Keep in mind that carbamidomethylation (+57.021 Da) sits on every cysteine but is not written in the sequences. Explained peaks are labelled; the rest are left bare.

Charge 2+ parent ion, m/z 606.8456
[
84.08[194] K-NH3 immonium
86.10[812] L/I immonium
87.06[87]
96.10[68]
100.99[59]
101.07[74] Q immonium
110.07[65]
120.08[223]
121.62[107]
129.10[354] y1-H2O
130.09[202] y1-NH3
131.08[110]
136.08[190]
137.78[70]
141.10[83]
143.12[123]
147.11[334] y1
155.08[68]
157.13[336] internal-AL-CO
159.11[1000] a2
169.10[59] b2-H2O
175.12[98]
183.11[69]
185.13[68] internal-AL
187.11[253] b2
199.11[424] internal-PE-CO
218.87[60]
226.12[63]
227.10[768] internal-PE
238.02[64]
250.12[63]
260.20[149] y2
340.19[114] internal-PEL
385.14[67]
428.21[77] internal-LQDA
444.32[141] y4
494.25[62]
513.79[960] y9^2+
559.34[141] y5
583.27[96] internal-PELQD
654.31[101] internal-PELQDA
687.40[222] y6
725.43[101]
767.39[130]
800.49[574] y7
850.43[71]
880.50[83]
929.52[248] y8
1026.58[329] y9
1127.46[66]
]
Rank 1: SVPELQDALLK
Reliability: 99%
PTMs: none
Chemical formula: C54H93N13O18
Calculated monoisotopic mass: 1211.6762 Da
Precursor error: +0.4 ppm
Backbone bonds with an ion: 8 of 10
Species: Aspergillus brasiliensis
Observed mass: 1211.677 Da
Order not fixed by the main ion series: S1-V2, A8-L9

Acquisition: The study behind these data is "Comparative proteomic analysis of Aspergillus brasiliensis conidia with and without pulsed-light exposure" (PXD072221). The sample derives from Aspergillus brasiliensis CBS 101740. The digest was prepared with trypsin. Instrument: Q Exactive HF.